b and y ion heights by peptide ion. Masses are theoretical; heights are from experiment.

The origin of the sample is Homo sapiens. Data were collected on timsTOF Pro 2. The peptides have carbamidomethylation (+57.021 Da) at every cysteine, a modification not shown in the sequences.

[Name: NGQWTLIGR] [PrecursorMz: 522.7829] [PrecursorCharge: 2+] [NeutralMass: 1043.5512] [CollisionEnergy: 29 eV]
  m/z (Th)   Relative Annotation
================================
   232.140        507         y2
   300.130        437         b3
   345.224        348         y3
   458.309        154         y4
   559.356        999         y5
   587.257        313         b5
   745.436        502         y6
   873.494        437         y7

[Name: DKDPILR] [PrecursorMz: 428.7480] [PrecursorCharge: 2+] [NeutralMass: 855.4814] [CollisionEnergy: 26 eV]
  m/z (Th)   Relative Annotation
================================
   244.129         83         b2
   288.203         35         y2
   359.156        167         b3
   401.287         32         y3
   456.209         30         b4
   498.340        999         y4
   569.293         77         b5
   613.367        398         y5
   741.462          9         y6

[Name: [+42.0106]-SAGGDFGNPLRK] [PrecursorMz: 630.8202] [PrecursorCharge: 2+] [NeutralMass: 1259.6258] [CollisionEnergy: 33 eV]
  m/z (Th)   Relative Annotation
================================
   258.108        240         b3
   303.214         44         y2
   315.130        172         b4
   416.298         75         y3
   430.157        401         b5
   513.351        900         y4
   577.225        135         b6
   627.394        304         y5
   634.247         84         b7
   684.415        999         y6
   748.290         95         b8
   831.484        517         y7
   845.342         49         b9
   946.510        371         y8
   958.427         43        b10
  1003.532        333         y9
  1060.553        450        y10
  1114.528         70        b11
  1131.591         37        y11

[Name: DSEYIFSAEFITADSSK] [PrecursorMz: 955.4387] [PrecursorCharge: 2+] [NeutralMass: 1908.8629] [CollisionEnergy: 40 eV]
  m/z (Th)   Relative Annotation
================================
   332.109        999         b3
   436.204        602         y4
   495.172        867         b4
   507.241        782         y5
   608.256        819         b5
   608.289        120         y6
   721.373        903         y7
   755.325        903         b6
   842.357        301         b7
   868.441        120         y8
   913.394        795         b8
   997.484        301         y9
  1068.521        770        y10
  1155.553        602        y11
  1189.505        241        b10
  1302.589        602        b11
  1302.621        987        y12
  1415.705        457        y13

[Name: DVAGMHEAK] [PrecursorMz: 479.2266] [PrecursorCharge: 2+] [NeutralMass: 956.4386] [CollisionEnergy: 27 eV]
  m/z (Th)   Relative Annotation
================================
   347.193        205         y3
   484.251        759         y4
   611.261        217         b6
   615.292        137         y5
   672.313        828         y6
   740.303        308         b7
   743.350        999         y7
   811.340         74         b8

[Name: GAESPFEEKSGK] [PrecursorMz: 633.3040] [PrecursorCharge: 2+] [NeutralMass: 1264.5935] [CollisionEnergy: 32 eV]
  m/z (Th)   Relative Annotation
================================
   204.134        400         y2
   258.108        446         b3
   291.166        318         y3
   345.140        302         b4
   419.261        230         y4
   442.193        210         b5
   548.304        584         y5
   589.262        230         b6
   677.346        451         y6
   718.304        359         b7
   824.415        492         y7
   847.347        522         b8
   921.468        999         y8
   975.442        425         b9
  1008.500        476         y9
  1062.474        164        b10
  1119.495        297        b11
  1137.542        328        y10

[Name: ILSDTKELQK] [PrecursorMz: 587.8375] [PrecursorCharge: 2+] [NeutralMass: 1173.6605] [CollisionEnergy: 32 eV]
  m/z (Th)   Relative Annotation
================================
   227.175        585         b2
   388.255        258         y3
   429.234        161         b4
   517.298        360         y4
   658.377        274         b6
   787.420        145         b7
   861.468        236         y7
   900.504        161         b8
   948.500        999         y8
  1028.562        226         b9
  1061.584        231         y9

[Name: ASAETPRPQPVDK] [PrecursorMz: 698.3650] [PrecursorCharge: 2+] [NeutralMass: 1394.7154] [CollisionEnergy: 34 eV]
  m/z (Th)   Relative Annotation
================================
   262.140        999         y2
   460.204        848         b5
   936.526        674         y8
   938.469        453         b9
  1037.574        256         y9
  1134.590        267        b11
  1249.617        453        b12

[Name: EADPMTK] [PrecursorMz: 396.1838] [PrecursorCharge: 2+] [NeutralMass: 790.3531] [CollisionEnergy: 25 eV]
  m/z (Th)   Relative Annotation
================================
   248.160        559         y2
   379.201        309         y3
   476.254        999         y4
   544.207        262         b5
   591.281        714         y5
   645.255        232         b6
   662.318        363         y6

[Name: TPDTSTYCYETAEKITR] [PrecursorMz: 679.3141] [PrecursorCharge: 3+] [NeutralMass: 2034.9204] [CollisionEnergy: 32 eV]
  m/z (Th)   Relative Annotation
================================
   314.135        285         b3
   359.216        294       y6^2
   389.251        392         y3
   409.740        285       y7^2
   415.182        243         b4
   474.261        149       y8^2
   517.346        215         y4
   603.262         47         b6
   635.808        430      y10^2
   646.388        247         y5
   717.340        201      y11^2
   717.425        257         y6
   766.325        252         b7
   767.864        826      y12^2
   811.380        490      y13^2
   818.473        681         y7
   861.904        579      y14^2
   919.417        999      y15^2
   926.356        126         b8
   947.516        257         y8
   967.944        117      y16^2
  1089.419        261         b9
  1110.579         98         y9
  1218.462        163        b10
  1270.610        275        y10
  1519.589        196        b13